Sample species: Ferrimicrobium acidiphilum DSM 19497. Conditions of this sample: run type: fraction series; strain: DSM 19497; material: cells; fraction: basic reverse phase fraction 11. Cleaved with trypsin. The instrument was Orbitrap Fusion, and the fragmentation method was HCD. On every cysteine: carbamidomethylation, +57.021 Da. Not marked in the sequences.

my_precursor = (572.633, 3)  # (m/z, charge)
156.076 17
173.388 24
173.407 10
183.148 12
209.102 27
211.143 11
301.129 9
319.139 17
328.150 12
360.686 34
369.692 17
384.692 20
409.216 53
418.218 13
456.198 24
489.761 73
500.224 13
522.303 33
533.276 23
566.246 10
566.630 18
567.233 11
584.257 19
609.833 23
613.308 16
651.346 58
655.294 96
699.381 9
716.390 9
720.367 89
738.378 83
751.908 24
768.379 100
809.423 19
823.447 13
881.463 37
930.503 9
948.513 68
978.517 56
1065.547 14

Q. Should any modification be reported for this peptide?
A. No.

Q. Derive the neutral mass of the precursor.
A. 1714.877 Da, the result of (m/z minus 1.00728) times 3.

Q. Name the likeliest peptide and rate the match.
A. HATVLESPLLAQHYH (confidence 99%)

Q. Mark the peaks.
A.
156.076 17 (y1+)
173.388 24 (none)
173.407 10 (none)
183.148 12 (internal PL-CO)
209.102 27 (b2+)
211.143 11 (internal PL)
301.129 9 (y2-H2O+)
319.139 17 (y2+)
328.150 12 (y5++)
360.686 34 (b7-H2O++)
369.692 17 (b7++)
384.692 20 (y6++)
409.216 53 (b4+)
418.218 13 (b8++)
456.198 24 (y3+)
489.761 73 (y8++)
500.224 13 (internal AQHY)
522.303 33 (b5+)
533.276 23 (y9++)
566.246 10 (y4-H2O+)
566.630 18 (precursor-H2O+++)
567.233 11 (y4-NH3+)
584.257 19 (y4+)
609.833 23 (none)
613.308 16 (none)
651.346 58 (b6+)
655.294 96 (y5+)
699.381 9 (b13++)
716.390 9 (none)
720.367 89 (b7-H2O+)
738.378 83 (b7+)
751.908 24 (none)
768.379 100 (y6+)
809.423 19 (none)
823.447 13 (none)
881.463 37 (y7+)
930.503 9 (b9-H2O+)
948.513 68 (b9+)
978.517 56 (y8+)
1065.547 14 (y9+)

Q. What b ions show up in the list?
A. b2, b4, b5, b6, b7, b8, b9 and b13.

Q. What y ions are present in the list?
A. y1, y2, y3, y4, y5, y6, y7, y8 and y9.

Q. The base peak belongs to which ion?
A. It is y6+ at m/z 768.379: the last 6 residues (LAQHYH), charge 1+.

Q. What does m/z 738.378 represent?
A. The signal at m/z 738.378 corresponds to b7+, namely the first 7 residues (HATVLES), charge 1+.